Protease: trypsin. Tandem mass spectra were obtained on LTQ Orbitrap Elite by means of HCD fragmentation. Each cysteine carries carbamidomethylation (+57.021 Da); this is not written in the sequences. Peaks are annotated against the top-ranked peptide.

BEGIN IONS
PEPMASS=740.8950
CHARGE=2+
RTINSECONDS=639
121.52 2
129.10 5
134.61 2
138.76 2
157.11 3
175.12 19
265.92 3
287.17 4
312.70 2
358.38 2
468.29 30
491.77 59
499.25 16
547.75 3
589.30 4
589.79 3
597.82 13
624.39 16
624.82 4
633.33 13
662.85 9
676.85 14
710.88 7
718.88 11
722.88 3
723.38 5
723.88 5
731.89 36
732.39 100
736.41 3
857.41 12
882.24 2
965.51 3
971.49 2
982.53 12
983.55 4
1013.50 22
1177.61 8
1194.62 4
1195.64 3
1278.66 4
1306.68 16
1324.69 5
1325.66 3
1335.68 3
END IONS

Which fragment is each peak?
y1-H2O+	157.11
y1+	175.12
b3+	287.17
y4+	468.29
y8++	491.77
b5+	499.25
y10-NH3++	589.30
y10++	597.82
y5+	624.39
y11-NH3++	624.82
y11++	633.33
y12++	676.85
precursor-H2O++	731.89
precursor-NH3++	732.39
y6-NH3+	736.41
b8+	857.41
y8-NH3+	965.51
y8+	982.53
b9+	1013.50
y10-NH3+	1177.61
y10+	1194.62
b12+	1306.68
y12-NH3+	1335.68

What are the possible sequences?
KSAPDTQERPPVR 0.99

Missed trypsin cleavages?
Yes, 1: after K1.